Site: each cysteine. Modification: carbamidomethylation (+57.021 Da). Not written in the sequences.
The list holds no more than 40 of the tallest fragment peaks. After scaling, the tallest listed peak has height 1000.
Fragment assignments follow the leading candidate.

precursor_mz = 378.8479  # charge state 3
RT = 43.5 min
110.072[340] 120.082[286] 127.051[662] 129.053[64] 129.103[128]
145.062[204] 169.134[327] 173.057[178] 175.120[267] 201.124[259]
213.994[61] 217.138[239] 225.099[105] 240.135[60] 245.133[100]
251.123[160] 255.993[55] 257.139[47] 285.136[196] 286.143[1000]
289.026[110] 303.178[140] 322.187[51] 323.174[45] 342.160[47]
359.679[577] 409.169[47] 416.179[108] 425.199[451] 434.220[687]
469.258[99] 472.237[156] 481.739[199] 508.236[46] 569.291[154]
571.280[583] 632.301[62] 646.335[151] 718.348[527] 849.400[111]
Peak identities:
- 175.120: y1
- 303.178: y2
- 434.220: y3
- 571.280: y4
- 718.348: y5
- 359.679: y5^2+
- 425.199: y6^2+
- 481.739: y7^2+
- 173.057: b2
- 286.143: b3
- 145.062: a2
- 217.138: int(LM-CO)
- 245.133: int(LM)
- 257.139: int(FH-CO)
- 285.136: int(FH)
- 416.179: int(MFH)
- 110.072: immonium H
- 120.082: immonium F
Assignment: GDLMFHMQR
Assignment confidence: 99%
Bond coverage: 7 of 8; Neutral mass: 1133.522 Da

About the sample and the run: The sample derives from Homo sapiens. Fragmented by HCD.